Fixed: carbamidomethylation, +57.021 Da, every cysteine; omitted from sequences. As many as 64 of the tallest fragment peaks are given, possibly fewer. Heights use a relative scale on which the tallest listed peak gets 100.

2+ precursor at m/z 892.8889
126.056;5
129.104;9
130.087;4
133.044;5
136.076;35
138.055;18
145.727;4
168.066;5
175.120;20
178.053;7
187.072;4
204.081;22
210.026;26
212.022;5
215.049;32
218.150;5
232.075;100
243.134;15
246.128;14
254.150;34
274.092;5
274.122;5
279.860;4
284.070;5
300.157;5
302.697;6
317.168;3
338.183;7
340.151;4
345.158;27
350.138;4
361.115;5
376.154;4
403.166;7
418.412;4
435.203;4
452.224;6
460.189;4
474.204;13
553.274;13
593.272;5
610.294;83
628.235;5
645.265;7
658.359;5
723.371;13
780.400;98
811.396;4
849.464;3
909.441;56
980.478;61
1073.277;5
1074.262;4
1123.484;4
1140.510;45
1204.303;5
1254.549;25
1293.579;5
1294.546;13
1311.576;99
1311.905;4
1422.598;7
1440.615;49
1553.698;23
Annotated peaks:
mz,ion
133.044,Imm-C(cam)
136.076,Imm-Y
175.120,y(1)
187.072,internal EG
204.081,a(2)
232.075,b(2)
243.134,internal LE
246.128,internal CL-CO
274.122,internal CL
300.157,internal LEG
317.168,a(3)
338.183,y(2)
345.158,b(3)
361.115,internal CAE
403.166,internal CLE
435.203,y(3)-NH3
452.224,y(3)
460.189,internal CLEG
474.204,b(4)
553.274,y(4)
593.272,y(5)-NH3
610.294,y(5)
628.235,b(6)-NH3
645.265,b(6)
723.371,y(6)
780.400,y(7)
909.441,y(8)
980.478,y(9)
1123.484,y(10)-NH3
1140.510,y(10)
1254.549,y(11)
1294.546,y(12)-NH3
1311.576,y(12)
1422.598,y(13)-H2O
1440.615,y(13)
1553.698,y(14)
Sequence: ACLEGNCAEGLGTNYR
Estimated probability: 0.99
Mods: only the fixed ones | Monoisotopic mass: 1783.7618 Da | Share of listed intensity explained: 80% | Cleavages seen: 14 of 15 | Protein: Prothrombin (F2, P00734) | Protein positions: 102-117 | Observed mass: 1783.763 Da

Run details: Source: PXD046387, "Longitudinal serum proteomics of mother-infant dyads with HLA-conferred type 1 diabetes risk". The specimen is from Homo sapiens. Conditions of this sample: material: serum; clinical group: HLA-conferred type 1 diabetes risk. Digestion was done with trypsin. The instrument in this experiment was Q Exactive HF; ions were fragmented by HCD.